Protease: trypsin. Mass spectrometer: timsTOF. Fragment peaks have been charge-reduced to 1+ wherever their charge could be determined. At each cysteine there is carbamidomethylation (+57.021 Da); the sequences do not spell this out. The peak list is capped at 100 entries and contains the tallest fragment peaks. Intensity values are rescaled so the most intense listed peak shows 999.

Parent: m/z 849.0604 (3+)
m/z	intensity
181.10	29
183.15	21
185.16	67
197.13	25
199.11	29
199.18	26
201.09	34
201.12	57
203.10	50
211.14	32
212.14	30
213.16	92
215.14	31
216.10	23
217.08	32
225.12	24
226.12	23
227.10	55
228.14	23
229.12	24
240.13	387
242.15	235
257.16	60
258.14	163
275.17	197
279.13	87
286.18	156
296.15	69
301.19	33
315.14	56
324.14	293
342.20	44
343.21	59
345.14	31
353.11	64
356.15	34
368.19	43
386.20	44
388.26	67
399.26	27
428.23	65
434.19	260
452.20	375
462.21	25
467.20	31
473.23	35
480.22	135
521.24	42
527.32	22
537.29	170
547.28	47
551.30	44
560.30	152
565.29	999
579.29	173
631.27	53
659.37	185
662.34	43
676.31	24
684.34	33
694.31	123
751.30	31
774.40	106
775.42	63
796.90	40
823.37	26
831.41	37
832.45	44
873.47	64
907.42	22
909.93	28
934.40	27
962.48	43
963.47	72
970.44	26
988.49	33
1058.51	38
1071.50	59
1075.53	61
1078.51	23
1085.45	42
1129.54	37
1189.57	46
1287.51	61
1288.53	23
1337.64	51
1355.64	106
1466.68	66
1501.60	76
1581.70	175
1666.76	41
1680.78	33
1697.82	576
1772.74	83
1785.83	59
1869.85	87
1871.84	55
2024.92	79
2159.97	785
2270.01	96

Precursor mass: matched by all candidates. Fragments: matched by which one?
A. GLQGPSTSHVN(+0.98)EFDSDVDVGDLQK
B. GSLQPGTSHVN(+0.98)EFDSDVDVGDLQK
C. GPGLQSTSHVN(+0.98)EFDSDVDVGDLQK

B. Totals of matched b and y ions: 13 for A, 16 for B and 13 for C.

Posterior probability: 98%
Labelled peaks: y2 +QK 275.17; y3 +L 388.26; y5 +GD 560.30; y6 +V 659.37; y7 +D 774.40; y8 +V 873.47; y9 +D 988.49; y10 +S 1075.53; y12 +FD 1337.64; y13 +E 1466.68; y14 +N(+0.98) 1581.70; y15 +V 1680.78; y20 2159.97; b3 +GSL 258.14; b4 +Q 386.20; b13 1355.64; y2-18 257.16; y8-18(2+) 428.23; y10-17 1058.51; y20-18(2+) 1071.50; y21-18 2270.01; b3-18 240.13; b4-18 368.19; PGTSH internal 480.22; PGTSHV internal 579.29